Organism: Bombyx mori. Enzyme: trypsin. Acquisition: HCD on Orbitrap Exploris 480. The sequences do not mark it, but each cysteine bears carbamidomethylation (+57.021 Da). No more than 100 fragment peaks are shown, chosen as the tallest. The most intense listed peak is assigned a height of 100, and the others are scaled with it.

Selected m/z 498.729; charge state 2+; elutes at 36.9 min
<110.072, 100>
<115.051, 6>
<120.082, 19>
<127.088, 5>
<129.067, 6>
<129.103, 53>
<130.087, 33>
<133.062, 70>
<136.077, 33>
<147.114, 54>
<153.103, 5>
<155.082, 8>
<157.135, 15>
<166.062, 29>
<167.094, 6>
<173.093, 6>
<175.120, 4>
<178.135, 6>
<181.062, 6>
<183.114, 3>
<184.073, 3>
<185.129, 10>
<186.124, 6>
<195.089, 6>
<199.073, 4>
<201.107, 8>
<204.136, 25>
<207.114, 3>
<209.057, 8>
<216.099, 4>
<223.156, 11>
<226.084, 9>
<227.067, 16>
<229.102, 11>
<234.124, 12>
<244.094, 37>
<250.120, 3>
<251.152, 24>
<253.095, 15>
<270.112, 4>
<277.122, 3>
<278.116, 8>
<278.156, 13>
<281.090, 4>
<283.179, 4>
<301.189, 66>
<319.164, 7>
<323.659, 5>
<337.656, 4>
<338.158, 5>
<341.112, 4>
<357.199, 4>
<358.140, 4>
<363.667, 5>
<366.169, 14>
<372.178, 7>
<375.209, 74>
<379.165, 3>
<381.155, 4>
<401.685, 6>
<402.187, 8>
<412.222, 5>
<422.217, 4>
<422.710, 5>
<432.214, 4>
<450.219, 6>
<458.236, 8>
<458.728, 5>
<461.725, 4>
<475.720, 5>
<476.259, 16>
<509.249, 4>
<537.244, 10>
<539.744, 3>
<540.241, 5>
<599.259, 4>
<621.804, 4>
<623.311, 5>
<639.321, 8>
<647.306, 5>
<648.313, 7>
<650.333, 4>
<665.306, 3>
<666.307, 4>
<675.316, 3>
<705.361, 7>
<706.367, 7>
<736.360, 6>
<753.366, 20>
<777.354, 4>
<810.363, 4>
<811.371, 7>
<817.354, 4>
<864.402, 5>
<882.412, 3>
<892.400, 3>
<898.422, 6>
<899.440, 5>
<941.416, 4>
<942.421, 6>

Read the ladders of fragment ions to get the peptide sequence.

The precursor ion at m/z 498.729 carries charge 2+, so its neutral mass is 995.443 Da.

For the y series, read from the C-terminus and start from water plus a proton (19.018):
y1 147.114: +128.096 = K
y2 278.156: +131.042 = M
y3 375.209: +97.053 = P
y4 476.259: +101.050 = T
y5 639.321: +163.062 = Y
y6 753.366: +114.045 = N
From: last y ion; to: whole peptide (MH+); difference: 243.08 = a gap, perhaps D + Q, or E + N, or G + W

b series, read from the N-terminus, beginning at a proton (1.007):
b2 244.094: +243.087 = a gap, perhaps D + Q, or E + N, or G + W
b3 358.140: +114.046 = N

Reading, N- to C-terminus: [gap 243.087]NYTPMK (unresolved stretches are given as masses).

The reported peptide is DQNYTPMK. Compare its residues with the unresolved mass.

DQ weighs 243.086, for the gap of 243.087.
Calculated mass 995.438 Da; observed 995.443 Da.

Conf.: 0.99
Labelled peaks:
m/z 129.103: y1-H2O
m/z 130.087: y1-NH3
m/z 136.077: Y immonium
m/z 147.114: y1
m/z 216.099: a2
m/z 226.084: b2-H2O
m/z 227.067: b2-NH3
m/z 244.094: b2
m/z 278.156: y2
m/z 341.112: b3-NH3
m/z 357.199: y3-H2O
m/z 358.140: b3
m/z 375.209: y3
m/z 379.165: int. NYT
m/z 432.214: y7-H2O(2+)
m/z 476.259: y4
m/z 639.321: y5
m/z 753.366: y6
m/z 864.402: y7-NH3